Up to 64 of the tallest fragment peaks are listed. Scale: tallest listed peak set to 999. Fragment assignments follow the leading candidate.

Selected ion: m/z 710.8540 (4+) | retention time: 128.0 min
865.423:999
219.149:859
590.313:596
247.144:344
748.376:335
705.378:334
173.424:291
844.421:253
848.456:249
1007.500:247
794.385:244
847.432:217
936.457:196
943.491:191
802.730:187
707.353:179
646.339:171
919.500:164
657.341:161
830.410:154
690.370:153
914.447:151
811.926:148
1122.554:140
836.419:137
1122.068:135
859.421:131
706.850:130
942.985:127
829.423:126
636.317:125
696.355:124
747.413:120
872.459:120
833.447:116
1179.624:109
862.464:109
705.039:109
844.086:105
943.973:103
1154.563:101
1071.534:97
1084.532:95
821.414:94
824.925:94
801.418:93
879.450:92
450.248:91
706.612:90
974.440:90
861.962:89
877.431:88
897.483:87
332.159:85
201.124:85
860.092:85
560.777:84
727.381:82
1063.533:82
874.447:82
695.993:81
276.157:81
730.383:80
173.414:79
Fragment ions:
450.25  y3 +KM[Oxidation]R
636.32  y5 +AD
707.35  y6 +A
794.39  y7 +S
865.42  y8 +A
936.46  y9 +A
1007.50  y10 +A
1154.56  y11 +F
829.42  y15++
942.99  y17++ +QV
1071.53  y19++ +QE
1122.07  y20++ +T
748.38  y20+++
802.73  y21+++ +Y
836.42  y22+++ +T
914.45  y24+++ +FS
247.14  b2 +VF
730.38  y7-CH4SO
801.42  y8-CH4SO
872.46  y9-CH4SO
943.49  y10-CH4SO
943.97  b16-H2O++
219.15  a2
Candidate: VFSTYTQEQVDKIFFAAASAADKM[Oxidation]R
Confidence: 0.99
Precursor mass error: +0.6 ppm | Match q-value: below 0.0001 | Source protein: Aldehyde-alcohol dehydrogenase (adhE, A0A3E2V859) | Location: 32-56 | Organism: Enterocloster citroniae | Neutral mass: 2839.387 Da | Order not shown by the fragments: Q7-E8, Q9-V10, D11-F14, A21-D22, K23-R25

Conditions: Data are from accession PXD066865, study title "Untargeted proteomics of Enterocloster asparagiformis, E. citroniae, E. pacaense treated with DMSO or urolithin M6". Digestion of the proteins employed trypsin. Instrument | Orbitrap Fusion.